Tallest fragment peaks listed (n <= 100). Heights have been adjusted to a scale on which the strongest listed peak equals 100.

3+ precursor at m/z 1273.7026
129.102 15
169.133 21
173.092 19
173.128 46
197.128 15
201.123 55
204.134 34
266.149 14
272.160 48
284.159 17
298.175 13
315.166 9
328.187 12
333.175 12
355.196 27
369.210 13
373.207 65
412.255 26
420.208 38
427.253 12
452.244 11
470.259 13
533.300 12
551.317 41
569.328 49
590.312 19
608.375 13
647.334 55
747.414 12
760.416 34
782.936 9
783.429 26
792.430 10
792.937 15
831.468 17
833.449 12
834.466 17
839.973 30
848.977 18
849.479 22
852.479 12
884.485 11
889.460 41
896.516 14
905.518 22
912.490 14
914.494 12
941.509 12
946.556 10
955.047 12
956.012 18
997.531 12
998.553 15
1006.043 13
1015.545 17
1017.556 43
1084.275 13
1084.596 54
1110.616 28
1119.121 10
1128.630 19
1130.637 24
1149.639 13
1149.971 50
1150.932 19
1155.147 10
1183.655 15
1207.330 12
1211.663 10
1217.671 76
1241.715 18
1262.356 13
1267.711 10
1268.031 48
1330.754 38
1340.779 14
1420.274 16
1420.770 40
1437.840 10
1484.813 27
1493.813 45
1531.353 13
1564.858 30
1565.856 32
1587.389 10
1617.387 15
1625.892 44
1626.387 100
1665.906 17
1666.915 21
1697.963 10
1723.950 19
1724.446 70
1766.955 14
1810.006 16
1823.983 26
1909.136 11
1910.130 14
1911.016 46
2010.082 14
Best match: SIATPVPSVKPEYLTLLVSGTTAYISLKELGGLSEGK, 99%
Calculated monoisotopic mass: 3818.0969 Da
Precursor mass error: -2.9 ppm
Protein match: Prostaglandin reductase 3 (PTGR3, Q8N4Q0)
Position in protein: 138-174
Neutral mass: 3818.086 Da
Order not shown by the fragments: S1-I2, P7-V9, P11-T15, G32-L33, G36-K37
Explained peaks: 204.134 (y2), 333.175 (y3), 420.208 (y4), 590.312 (y6), 647.334 (y7), 760.416 (y8), 889.460 (y9), 1017.556 (y10), 1130.637 (y11), 1217.671 (y12), 1330.754 (y13), 1493.813 (y14), 747.414 (y14++), 1564.858 (y15), 782.936 (y15++), 1665.906 (y16), 833.449 (y16++), 1766.955 (y17), 1823.983 (y18), 912.490 (y18++), 1911.016 (y19), 956.012 (y19++), 2010.082 (y20), 1420.274 (y27++), 1625.892 (y31++), 1723.950 (y33++), 201.123 (b2), 272.160 (b3), 373.207 (b4), 470.259 (b5), 569.328 (b6), 852.479 (b9), 792.430 (b15++), 848.977 (b16++), 905.518 (b17++), 955.047 (b18++), 129.102 (y1-H2O), 315.166 (y3-H2O), 1617.387 (y31-NH3++), 1666.915 (y32-NH3++), 355.196 (b4-H2O), 452.244 (b5-H2O), 551.317 (b6-H2O), 834.466 (b9-H2O), 1565.856 (b15-H2O), 783.429 (b15-H2O++), 839.973 (b16-H2O++), 896.516 (b17-H2O++), 1119.121 (b22-H2O++), 1155.147 (b23-NH3++), 173.128 (a2), 1267.711 (p-H2O+++), 1268.031 (p-NH3+++), 169.133 (internal PV-CO), 173.092 (internal AT), 197.128 (internal PV), 266.149 (internal VPS-H2O), 284.159 (internal VPS), 298.175 (internal TPV), 369.210 (internal ATPV), 412.255 (internal PSVK), 608.375 (internal PVPSVK), 792.937 (b15++ iso1), 849.479 (b16++ iso1), 1420.770 (y27++ iso1), 1626.387 (y31++ iso1), 1724.446 (y33++ iso1)

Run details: Taxonomy: Homo sapiens. Fragmented using HCD.